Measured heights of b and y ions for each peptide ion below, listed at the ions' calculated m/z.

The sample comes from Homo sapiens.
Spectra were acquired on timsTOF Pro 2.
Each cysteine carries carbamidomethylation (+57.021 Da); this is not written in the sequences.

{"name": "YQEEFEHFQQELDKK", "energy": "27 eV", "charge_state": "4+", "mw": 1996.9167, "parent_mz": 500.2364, "mass": [390.235, 619.759, 724.862, 518.277, 503.319, 482.196, 292.129, 632.361, 421.172, 853.905, 586.807, 789.383, 888.479, 275.208, 760.420, 1035.547, 1172.606], "ab": [100, 73, 71, 69, 61, 49, 46, 43, 41, 41, 36, 33, 33, 29, 28, 19, 10], "label": ["y3", "b9^2+", "y11^2+", "y8^2+", "y4", "b7^2+", "b2", "y5", "b3", "y13^2+", "y9^2+", "y12^2+", "y7", "y2", "y6", "y8", "y9"]}

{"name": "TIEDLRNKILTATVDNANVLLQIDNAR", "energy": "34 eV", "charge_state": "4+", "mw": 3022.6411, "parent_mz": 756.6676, "mass": [716.369, 588.310, 1098.105, 992.029, 829.453, 1041.563, 475.226, 942.537, 358.688, 360.199, 935.007, 842.467, 521.306, 415.230, 1083.616, 246.156, 1154.647, 1218.677, 728.394, 863.958, 728.381, 970.532, 899.489, 842.437, 1027.566, 1041.605, 777.915, 1155.648, 1196.700, 784.954], "ab": [100, 83, 79, 72, 68, 67, 60, 59, 38, 35, 34, 32, 31, 28, 28, 28, 25, 24, 22, 17, 16, 16, 16, 14, 13, 13, 9, 9, 4, 4], "label": ["y6", "y5", "b20^2+", "b18^2+", "y7", "b19^2+", "y4", "y8", "y6^2+", "y3", "b17^2+", "b15^2+", "y9^2+", "y7^2+", "b9", "y2", "b21^2+", "b22^2+", "b6", "y16^2+", "y13^2+", "b8", "b16^2+", "b7", "y19^2+", "y9", "y14^2+", "y10", "b10", "b14^2+"]}

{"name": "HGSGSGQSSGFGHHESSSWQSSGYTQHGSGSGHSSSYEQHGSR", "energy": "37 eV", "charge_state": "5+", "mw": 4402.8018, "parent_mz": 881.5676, "mass": [660.777, 456.231, 876.396, 637.779, 426.173, 810.343, 709.806, 262.151, 1099.947, 963.428, 1050.460, 1046.429, 738.317, 1209.990, 1056.431, 1074.958, 725.298, 812.330, 611.253, 878.873, 842.339, 942.902, 1190.500, 989.407, 1137.492, 993.426, 282.120, 1254.530, 1324.543], "ab": [100, 75, 67, 60, 57, 55, 55, 51, 51, 49, 49, 48, 42, 42, 41, 41, 38, 38, 38, 36, 34, 32, 29, 28, 27, 19, 18, 17, 8], "label": ["b14^2+", "y4", "y7", "y11^2+", "b5", "y16^2+", "y13^2+", "y2", "b22^2+", "y8", "y9", "b12", "y14^2+", "b24^2+", "b21^2+", "y20^2+", "b15^2+", "b17^2+", "b7", "y17^2+", "b10", "y18^2+", "y23^2+", "b11", "y10", "y19^2+", "b3", "y24^2+", "b26^2+"]}

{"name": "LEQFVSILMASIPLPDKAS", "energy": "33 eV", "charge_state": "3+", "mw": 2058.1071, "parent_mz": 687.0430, "mass": [517.262, 617.329, 727.398, 840.483, 518.261, 942.021], "ab": [100, 93, 90, 41, 22, 20], "label": ["y5", "b5", "y7", "y8", "b4", "b17^2+"]}